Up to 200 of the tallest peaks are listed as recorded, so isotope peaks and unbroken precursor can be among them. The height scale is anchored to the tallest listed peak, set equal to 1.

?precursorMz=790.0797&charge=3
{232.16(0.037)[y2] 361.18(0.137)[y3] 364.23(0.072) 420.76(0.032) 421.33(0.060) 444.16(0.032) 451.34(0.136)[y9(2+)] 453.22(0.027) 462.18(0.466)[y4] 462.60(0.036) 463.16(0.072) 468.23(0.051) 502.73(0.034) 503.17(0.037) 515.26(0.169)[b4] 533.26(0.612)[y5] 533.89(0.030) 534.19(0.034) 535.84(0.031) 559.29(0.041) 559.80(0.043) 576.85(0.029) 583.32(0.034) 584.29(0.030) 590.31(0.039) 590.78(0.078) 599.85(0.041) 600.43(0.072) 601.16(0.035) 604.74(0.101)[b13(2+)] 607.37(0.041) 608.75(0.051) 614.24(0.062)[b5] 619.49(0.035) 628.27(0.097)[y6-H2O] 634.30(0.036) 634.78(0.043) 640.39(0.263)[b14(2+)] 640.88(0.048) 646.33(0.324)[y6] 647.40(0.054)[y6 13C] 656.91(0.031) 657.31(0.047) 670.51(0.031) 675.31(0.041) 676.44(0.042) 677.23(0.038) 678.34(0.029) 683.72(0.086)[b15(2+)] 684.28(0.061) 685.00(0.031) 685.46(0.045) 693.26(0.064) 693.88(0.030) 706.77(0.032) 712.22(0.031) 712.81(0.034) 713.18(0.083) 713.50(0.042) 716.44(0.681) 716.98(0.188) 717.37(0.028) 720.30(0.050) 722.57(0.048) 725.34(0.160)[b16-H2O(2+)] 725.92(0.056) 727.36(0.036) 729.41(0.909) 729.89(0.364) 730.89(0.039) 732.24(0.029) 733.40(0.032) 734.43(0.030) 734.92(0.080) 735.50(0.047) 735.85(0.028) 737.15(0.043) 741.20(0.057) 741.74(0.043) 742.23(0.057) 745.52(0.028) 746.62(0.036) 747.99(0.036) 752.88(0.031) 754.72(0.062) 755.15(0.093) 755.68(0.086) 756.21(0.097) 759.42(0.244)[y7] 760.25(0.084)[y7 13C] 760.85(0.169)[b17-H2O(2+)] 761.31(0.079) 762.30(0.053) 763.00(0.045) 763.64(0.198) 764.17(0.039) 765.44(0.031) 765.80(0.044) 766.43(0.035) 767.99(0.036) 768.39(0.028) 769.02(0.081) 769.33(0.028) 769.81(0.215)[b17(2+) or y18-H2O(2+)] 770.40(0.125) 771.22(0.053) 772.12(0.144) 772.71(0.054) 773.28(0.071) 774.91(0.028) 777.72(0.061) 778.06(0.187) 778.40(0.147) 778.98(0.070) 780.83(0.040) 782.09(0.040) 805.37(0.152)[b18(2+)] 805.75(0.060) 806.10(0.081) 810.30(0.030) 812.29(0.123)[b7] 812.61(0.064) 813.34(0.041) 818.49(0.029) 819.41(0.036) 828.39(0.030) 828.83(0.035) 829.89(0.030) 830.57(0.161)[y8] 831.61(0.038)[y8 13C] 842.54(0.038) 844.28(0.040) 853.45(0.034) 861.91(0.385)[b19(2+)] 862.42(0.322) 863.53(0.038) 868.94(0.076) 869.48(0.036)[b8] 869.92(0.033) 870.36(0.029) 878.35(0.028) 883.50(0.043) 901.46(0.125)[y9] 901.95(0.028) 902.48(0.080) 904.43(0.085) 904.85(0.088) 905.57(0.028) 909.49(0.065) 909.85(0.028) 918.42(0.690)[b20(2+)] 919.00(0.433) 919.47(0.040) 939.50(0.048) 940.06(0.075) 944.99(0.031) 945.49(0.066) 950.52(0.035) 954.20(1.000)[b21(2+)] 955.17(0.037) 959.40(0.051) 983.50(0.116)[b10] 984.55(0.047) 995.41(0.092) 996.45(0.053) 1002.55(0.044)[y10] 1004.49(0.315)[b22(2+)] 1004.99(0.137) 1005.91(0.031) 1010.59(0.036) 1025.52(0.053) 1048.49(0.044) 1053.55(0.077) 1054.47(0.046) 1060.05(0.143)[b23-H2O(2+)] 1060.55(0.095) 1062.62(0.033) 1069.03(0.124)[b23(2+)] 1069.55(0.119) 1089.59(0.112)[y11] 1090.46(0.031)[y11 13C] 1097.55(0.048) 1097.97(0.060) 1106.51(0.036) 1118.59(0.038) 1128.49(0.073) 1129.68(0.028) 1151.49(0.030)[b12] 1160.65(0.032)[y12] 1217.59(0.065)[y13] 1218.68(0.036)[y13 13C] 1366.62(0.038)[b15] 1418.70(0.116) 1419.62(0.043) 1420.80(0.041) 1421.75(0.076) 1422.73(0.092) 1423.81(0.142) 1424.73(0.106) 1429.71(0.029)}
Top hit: HYDVVVVGGGPAGASTAALLATEGR
Confidence in the match: almost certain
Theoretical neutral mass: 2367.2183 Da
Precursor error: -0.4 ppm
Explained intensity: 39%
Bond coverage: 17 of 24
From protein: FAD-binding protein (KY5_6674, A0A291QJE3)
Order not fixed by the main ion series: H1-V4, P11-A12, G24-R25

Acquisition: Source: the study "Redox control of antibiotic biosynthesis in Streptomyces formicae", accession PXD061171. This sample is of Streptomyces formicae origin. Sample details: material: whole-cell biomass; medium: SFM agar; time: 5 days growth. Enzyme used for proteolysis: trypsin. Precursors were fragmented using CID; instrument: Orbitrap Eclipse. Low-resolution MS/MS; allow 0.5 m/z on fragment masses.